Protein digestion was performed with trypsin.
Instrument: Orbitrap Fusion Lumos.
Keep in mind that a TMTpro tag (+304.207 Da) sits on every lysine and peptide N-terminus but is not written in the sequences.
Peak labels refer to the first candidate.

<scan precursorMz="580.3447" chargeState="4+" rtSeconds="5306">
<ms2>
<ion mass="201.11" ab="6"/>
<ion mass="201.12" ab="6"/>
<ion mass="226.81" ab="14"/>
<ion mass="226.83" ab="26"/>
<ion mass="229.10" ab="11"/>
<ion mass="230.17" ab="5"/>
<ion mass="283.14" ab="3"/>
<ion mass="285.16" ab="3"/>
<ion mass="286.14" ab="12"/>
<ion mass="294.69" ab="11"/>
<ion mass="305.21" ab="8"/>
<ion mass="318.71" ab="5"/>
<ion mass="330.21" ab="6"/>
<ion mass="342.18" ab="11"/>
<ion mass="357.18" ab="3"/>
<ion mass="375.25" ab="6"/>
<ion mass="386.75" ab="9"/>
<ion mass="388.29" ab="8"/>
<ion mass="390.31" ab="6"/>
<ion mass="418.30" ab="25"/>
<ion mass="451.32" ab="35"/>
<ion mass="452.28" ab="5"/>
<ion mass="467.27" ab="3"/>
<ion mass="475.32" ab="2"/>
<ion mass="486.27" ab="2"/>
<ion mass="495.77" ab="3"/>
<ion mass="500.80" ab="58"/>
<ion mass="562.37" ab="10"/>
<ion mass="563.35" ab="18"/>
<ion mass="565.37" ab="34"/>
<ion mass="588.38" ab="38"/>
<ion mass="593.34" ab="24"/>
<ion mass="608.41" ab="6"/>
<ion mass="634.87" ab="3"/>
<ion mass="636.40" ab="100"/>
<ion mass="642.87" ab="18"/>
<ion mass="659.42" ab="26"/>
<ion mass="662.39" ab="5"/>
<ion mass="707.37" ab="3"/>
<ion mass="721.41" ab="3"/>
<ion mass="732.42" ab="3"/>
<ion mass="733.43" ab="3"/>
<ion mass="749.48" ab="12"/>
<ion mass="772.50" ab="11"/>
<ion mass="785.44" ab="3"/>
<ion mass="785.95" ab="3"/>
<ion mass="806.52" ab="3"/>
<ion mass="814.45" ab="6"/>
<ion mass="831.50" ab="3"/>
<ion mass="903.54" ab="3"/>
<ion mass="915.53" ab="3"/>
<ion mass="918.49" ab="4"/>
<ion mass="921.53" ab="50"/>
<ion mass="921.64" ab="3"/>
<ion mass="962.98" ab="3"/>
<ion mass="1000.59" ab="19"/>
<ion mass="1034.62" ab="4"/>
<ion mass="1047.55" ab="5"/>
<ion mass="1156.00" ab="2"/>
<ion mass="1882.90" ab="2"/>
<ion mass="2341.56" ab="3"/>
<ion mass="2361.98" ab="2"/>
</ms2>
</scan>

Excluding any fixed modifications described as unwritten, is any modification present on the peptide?
Modifications to report: none.

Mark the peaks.
451.32 → y1
588.38 → y2
294.69 → y2 2+
659.42 → y3
330.21 → y3 2+
772.50 → y4
386.75 → y4 2+
903.54 → y5
452.28 → y5 2+
1000.59 → y6
500.80 → y6 2+
593.34 → y8 2+
642.87 → y9 2+
785.44 → y12 2+
418.30 → b1
565.37 → b2
636.40 → b3
749.48 → b4
806.52 → b5
921.53 → b6
1034.62 → b7
390.31 → a1
608.41 → a3
201.11 → int. PM-CO
229.10 → int. PM
283.14 → int. GQP
285.16 → int. VGQ
286.14 → int. IGD
342.18 → int. PML
357.18 → int. AIGD
305.21 → intact tag
785.95 → y12 2+ isotope

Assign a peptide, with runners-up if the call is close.
IFAIGDIVGQPMLAHK [99%]

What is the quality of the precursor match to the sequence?
Theory gives m/z 580.3442; the error is then +0.8 ppm.